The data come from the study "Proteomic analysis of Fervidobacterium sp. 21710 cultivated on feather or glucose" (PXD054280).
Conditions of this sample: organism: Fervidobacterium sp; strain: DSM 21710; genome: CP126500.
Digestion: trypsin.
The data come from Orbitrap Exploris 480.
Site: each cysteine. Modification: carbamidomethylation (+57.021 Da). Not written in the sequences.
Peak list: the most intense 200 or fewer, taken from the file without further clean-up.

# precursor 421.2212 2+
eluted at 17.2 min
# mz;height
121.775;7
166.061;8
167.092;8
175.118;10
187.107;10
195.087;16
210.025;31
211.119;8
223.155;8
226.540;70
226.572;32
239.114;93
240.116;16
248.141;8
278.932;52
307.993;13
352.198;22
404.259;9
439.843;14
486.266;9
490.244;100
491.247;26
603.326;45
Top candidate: THIPMSR [0.85]
Calculated monoisotopic mass: 840.4276 Da
Precursor mass error: +0.3 ppm
Explained intensity: 52%
Observed mass: 840.428 Da
Order not fixed by the main ion series: T1-H2, P4-S6
Annotation: y1 = 175.118, a2 = 211.119, b2 = 239.114, b2+i = 240.116, b3 = 352.198, y4 = 490.244, y4+i = 491.247, y5 = 603.326